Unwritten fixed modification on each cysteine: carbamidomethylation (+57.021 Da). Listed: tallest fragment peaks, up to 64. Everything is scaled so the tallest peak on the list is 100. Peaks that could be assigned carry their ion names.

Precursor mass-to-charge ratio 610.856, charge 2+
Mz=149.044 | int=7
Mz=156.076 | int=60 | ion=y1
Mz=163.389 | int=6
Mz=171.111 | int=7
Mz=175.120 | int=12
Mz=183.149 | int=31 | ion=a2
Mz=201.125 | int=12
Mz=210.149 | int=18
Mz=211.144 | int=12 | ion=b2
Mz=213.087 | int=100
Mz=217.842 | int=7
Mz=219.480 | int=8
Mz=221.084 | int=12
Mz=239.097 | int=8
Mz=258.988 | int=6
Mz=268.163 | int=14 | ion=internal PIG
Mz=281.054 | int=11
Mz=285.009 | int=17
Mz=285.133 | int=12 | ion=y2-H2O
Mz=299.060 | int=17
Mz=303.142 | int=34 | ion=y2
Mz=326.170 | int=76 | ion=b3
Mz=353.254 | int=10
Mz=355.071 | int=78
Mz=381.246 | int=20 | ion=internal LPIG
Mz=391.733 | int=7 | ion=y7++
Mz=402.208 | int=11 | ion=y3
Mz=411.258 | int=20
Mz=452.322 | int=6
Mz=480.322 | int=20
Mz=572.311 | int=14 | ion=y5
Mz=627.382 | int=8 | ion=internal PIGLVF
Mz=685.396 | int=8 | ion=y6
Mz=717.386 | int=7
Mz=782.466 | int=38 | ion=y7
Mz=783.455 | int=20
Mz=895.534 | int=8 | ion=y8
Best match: LPDLPIGLVFH
Confidence: 0.99
Chemical formula: C60H93N13O14 | Calculated mass: 1219.6965 Da | Matched intensity: 46% | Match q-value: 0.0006 | Source protein: Calicin (CCIN, Q13939) | Observed mass: 1219.697 Da | Specificity: one end was not made by the enzyme

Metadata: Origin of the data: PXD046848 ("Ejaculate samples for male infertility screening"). The sample material stems from Homo sapiens. Conditions of this sample: material: spermatozoa; clinical group: healthy normozoospermic fertile. The enzyme used for digestion was trypsin. Spectra were acquired on Q Exactive HF.